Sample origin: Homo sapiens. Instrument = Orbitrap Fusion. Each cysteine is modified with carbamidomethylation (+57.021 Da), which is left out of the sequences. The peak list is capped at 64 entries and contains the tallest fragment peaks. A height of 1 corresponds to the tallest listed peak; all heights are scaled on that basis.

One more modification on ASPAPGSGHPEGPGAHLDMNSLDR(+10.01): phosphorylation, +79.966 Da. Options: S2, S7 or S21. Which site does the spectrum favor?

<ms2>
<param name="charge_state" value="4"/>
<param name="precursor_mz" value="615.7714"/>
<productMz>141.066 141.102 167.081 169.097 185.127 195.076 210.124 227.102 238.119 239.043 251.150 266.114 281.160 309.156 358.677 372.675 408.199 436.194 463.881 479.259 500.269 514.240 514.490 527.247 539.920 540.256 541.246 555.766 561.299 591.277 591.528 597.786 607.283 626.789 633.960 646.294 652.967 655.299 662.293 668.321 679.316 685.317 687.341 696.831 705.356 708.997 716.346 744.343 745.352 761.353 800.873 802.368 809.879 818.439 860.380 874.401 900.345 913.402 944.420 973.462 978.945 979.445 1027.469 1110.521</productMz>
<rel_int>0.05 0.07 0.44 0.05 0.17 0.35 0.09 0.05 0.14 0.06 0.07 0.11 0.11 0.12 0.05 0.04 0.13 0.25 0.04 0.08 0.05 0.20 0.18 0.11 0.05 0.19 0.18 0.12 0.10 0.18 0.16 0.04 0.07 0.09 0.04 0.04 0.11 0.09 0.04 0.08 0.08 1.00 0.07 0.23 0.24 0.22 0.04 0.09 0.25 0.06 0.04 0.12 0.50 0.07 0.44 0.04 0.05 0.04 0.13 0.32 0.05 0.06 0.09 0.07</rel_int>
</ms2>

Modification site S2, peptide AS(+79.97)PAPGSGHPEGPGAHLDMNSLDR(+10.01). When tested against y19^3 at 652.967, y20^3 at 685.317 and y21^3 at 708.997, the placement at S2 holds and the placement at S7 does not. Localization to S2 is in line with y20^3 at 685.317, y15^2 at 809.879 and y7 at 860.380; localization to S21 is not.

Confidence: almost certain
Peak labels: b2-H3PO4 = 141.066, internal PA-CO = 141.102, internal PA = 169.097, y1 = 185.127, internal PE = 227.102, b3-H3PO4 = 238.119, b2 = 239.043, internal HL = 251.150, b4-H3PO4 = 309.156, b9-H3PO4^2 = 372.675, internal PGSGH = 436.194, y4 = 500.269, y15^3 = 540.256, y9^2 = 555.766, y10^2 = 591.277, b8-H3PO4 = 607.283, b15-H3PO4^2 = 626.789, y18^3 = 633.960, y19^3 = 652.967, y12^2 = 668.321, y20^3 = 685.317, y13^2 = 696.831, y21^3 = 708.997, b9-H3PO4 = 744.343, y6 = 745.352, y14^2 = 761.353, y15^2 = 809.879, y7 = 860.380, y8 = 973.462, y19^2 = 978.945, y19^2 iso1 = 979.445, y20^2 = 1027.469, y9 = 1110.521